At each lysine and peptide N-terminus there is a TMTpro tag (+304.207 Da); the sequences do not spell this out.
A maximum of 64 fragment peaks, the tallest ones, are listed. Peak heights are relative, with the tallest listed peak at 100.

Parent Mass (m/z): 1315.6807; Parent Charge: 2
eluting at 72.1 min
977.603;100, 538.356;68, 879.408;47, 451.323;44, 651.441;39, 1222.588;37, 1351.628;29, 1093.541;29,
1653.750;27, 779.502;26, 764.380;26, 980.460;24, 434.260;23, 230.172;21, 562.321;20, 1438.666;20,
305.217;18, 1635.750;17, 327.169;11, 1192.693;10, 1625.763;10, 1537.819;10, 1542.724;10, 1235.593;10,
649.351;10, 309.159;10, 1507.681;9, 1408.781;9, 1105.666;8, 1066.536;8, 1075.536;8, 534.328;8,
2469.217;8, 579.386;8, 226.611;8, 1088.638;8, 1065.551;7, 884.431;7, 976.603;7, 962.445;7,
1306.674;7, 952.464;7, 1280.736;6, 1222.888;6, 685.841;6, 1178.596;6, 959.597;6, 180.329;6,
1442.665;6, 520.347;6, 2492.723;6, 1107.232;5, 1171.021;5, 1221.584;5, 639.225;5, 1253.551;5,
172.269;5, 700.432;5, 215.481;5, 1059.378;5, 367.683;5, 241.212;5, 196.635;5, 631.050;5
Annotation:
mz,ion
305.217,tag ion
309.159,internal QPT-18
327.169,internal QPT
434.260,b1
451.323,y1
520.347,y2-18
534.328,a2
538.356,y2
562.321,b2
649.351,b3
651.441,y3
764.380,b4
779.502,y4
879.408,b5
952.464,a6
959.597,y6-18
962.445,b6-18
977.603,y6
980.460,b6
1065.551,a7
1075.536,b7-18
1088.638,y7-17
1093.541,b7
1105.666,y7
1192.693,y8
1222.588,b8
1306.674,prec-18(2+)
1351.628,b9
1408.781,y10
1438.666,b10
1507.681,b11-18
1537.819,y11
1625.763,a12
1635.750,b12-18
1653.750,b12
Proposed sequence: EQSDDTLEESSQPTQISK 0.99
Formula: C97[13C]14H182N24[15N]4O44
Precursor mass error: +9.6 ppm
Explained intensity: 79%
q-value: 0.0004
Protein match: SPARC-like protein 1 (Sparcl1, P70663)
Protein positions: 238-255
Organism: Mus musculus
Neutral mass: 2629.347 Da

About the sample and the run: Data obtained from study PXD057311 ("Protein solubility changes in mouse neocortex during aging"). The sample was sourced from Mus musculus. Recorded for this sample: run type: fraction series; material: neocortex; fraction: basic pH fraction 30. Enzyme: trypsin. Mass spectrometer Orbitrap Exploris 480, fragmentation HCD.